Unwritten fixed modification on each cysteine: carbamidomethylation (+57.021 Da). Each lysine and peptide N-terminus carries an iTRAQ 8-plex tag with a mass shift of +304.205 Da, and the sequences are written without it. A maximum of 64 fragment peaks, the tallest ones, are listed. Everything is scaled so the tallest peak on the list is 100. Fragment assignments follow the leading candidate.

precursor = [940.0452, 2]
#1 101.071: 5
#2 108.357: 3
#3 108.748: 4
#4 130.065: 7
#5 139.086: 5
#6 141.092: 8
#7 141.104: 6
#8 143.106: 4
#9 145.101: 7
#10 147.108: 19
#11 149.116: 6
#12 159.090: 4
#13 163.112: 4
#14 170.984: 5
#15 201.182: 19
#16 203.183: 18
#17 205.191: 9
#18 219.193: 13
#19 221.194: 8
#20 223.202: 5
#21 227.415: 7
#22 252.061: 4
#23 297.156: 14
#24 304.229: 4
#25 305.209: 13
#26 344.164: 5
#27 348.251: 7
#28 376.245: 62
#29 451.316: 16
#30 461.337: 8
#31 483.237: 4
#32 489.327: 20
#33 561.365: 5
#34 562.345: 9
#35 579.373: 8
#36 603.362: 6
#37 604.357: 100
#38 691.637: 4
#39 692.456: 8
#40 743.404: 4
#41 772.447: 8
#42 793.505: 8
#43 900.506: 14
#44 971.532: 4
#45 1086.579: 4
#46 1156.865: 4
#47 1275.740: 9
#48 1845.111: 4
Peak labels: 451.316: y1 +K; 579.373: y2 +Q; 692.456: y3 +I; 793.505: y4 +T; 1275.740: y8; 376.245: b1 +A; 489.327: b2 +L; 604.357: b3 +D; 772.447: b5 +PA; 900.506: b6 +Q; 1086.579: b7 +W; 561.365: y2-18; 562.345: y2-17; 348.251: a1; 461.337: a2; 297.156: internal PAQ; 101.071: Q immonium; 159.090: W immonium; 305.209: cleaved tag
Best candidate: ALDPAQWTIQK [0.99]
Mods: only the fixed ones; Formula: C72[13C]14H139N21[15N]2O23; Theoretical neutral mass: 1878.0825 Da; Precursor mass error: -3.5 ppm; Share of listed intensity explained: 62%; Cleavages seen: 9 of 10; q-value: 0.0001; Stretches of unproven order: P4-A5

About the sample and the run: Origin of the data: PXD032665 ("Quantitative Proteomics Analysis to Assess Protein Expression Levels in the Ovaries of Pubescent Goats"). Taxon: Capra hircus. Sample conditions: strain: Anhui white goat; material: ovary; itraq mix: prepubertal and pubertal ovaries. The protein sample was treated with trypsin for digestion. Acquisition was done on Q Exactive HF.